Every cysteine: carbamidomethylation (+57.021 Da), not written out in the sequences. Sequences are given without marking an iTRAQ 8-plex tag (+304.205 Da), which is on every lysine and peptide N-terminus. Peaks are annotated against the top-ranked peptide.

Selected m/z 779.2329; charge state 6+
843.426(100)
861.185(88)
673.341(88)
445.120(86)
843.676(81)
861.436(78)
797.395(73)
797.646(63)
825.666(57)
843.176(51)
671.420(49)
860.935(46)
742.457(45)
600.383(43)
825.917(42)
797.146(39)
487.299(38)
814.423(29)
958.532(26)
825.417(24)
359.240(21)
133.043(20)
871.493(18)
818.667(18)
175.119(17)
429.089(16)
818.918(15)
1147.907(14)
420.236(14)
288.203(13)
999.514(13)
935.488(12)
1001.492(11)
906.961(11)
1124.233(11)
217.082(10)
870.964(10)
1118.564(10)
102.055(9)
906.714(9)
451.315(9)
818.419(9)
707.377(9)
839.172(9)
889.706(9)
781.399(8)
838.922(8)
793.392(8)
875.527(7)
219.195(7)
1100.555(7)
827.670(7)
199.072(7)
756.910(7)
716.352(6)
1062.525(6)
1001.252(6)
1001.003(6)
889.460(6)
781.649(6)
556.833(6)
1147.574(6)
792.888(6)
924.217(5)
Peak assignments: 797.395 y23^3 | 671.420 y6 | 742.457 y7 | 600.383 y5 | 487.299 y4 | 958.532 y9 | 359.240 y3 | 133.043 C(cam) immonium | 871.493 y8 | 175.119 y1 | 288.203 y2 | 1118.564 y10 | 102.055 E immonium | 1100.555 y10-H2O
Best candidate: NM(ox)KLADDVDLEQVANETHGHVGADLAALCSEAALQAIR, 90%
PTMs: oxidation on M2
Calculated mass: 4669.3690 Da
Error: -3.3 ppm
Backbone bonds with an ion: 11 of 37
Precursor neutral mass: 4669.354 Da
Order taken from the database: N1-N15, E16-L28

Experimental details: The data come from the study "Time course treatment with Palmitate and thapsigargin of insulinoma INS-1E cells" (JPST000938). The sample originates from Rattus rattus. Sample conditions: material: INS-1E insulinoma cells; strain: INS-1E. The peptides come from proteins digested with trypsin. Run on LTQ Orbitrap Velos, fragmented with HCD.